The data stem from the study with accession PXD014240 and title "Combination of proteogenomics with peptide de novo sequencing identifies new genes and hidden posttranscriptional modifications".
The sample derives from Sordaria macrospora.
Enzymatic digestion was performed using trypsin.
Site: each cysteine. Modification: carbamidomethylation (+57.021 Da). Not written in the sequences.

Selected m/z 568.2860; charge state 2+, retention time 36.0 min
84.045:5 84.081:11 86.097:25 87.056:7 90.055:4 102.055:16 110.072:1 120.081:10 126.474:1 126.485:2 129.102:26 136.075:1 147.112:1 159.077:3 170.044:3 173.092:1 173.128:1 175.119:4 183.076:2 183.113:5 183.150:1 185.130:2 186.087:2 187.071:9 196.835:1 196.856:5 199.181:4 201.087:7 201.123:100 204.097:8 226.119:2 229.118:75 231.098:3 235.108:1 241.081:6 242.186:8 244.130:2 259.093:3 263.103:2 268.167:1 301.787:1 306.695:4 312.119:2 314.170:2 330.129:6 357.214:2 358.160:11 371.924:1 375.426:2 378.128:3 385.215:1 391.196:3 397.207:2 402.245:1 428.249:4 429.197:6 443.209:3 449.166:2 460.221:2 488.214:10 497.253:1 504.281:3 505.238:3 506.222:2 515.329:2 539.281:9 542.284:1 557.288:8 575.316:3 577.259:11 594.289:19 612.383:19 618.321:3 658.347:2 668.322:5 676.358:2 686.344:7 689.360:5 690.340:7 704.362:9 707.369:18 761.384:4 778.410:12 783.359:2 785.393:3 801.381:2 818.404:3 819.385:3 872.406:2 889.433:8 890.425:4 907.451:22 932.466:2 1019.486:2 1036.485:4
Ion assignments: {"E-H2O immonium": 84.045, "K-NH3 immonium": 84.081, "L/I immonium": 86.097, "N immonium": 87.056, "y1": 90.055, "E immonium": 102.055, "F immonium": 120.081, "EA-CO internal": 173.092, "EA-H2O internal": 183.076, "AL internal": 185.130, "y2-H2O": 186.087, "y2-NH3": 187.071, "EA internal": 201.087, "a2": 201.123, "y2": 204.097, "b2": 229.118, "EE-CO internal": 231.098, "DF-CO internal": 235.108, "EE-H2O internal": 241.081, "LK internal": 242.186, "KD internal": 244.130, "EE internal": 259.093, "DF internal": 263.103, "EEA-H2O internal": 312.119, "EAL internal": 314.170, "EEA internal": 330.129, "LKD internal": 357.214, "b3": 358.160, "KDF internal": 391.196, "ALKD internal": 428.249, "b4": 429.197, "y4-NH3": 449.166, "LKDF internal": 504.281, "KDFN internal": 505.238, "b5": 542.284, "y5-NH3": 577.259, "y5": 594.289, "y6-H2O": 689.360, "y6-NH3": 690.340, "y6": 707.369, "y7-NH3": 761.384, "y7": 778.410, "b7": 785.393, "y8-H2O": 889.433, "y8-NH3": 890.425, "y8": 907.451, "b8": 932.466, "y9": 1036.485}
Best hit: VEEALKDFNA
Posterior probability: 99%
Molecular formula: C50H78N12O18
Precursor error: +1.5 ppm
Cleavages seen: 8 of 9
Protein match: Fructose-bisphosphate aldolase (SMACR_08213, A0A8S8ZDL3)
Position in protein: 349-358
Peptide ends: one end was not made by the enzyme